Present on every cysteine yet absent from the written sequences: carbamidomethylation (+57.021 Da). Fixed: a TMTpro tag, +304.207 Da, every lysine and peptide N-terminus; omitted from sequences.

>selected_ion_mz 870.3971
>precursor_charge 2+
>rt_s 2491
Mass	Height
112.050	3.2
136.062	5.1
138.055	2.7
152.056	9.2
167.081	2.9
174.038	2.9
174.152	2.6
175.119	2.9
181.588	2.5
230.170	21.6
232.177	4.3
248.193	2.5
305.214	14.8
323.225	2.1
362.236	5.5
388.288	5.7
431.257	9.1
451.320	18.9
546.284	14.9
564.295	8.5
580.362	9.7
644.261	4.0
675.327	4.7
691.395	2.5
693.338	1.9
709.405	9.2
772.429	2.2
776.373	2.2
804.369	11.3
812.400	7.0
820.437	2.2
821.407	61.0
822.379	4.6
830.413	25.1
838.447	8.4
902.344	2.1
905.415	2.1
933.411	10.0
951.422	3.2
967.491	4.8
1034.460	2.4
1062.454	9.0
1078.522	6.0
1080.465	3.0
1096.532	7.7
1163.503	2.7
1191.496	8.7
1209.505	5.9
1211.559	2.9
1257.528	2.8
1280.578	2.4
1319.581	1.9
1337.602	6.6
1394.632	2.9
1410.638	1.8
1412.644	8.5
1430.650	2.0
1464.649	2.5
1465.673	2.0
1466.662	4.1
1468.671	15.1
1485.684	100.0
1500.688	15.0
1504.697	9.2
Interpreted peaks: 821.41 precursor-H3PO4++, 451.32 y(1), 305.21 intact tag, 804.37 b(5)-H3PO4, 933.41 b(6)-H3PO4, 580.36 y(2), 709.41 y(3), 431.26 b(2)-H3PO4, 1062.45 b(7)-H3PO4, 1191.50 b(8)-H3PO4, 838.45 y(4), 362.24 b(1), 1211.56 y(7), 691.40 y(3)-H2O, 1280.58 y(8)-H3PO4, 820.44 y(4)-H2O, 902.34 b(5)
Proposed peptide: GS(ph)EEDEEEK
Est. probability: 80%
Competing matches: GS(ph)EDEEEEK [20%]
Two adjacent residues could be the other way round.
Precursor neutral mass: 1738.780 Da

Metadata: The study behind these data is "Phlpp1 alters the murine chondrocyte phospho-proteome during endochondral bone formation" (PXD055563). Taxon: Mus musculus. Digestion was done with trypsin. The mass spectrometer used for acquisition was Orbitrap Fusion Lumos.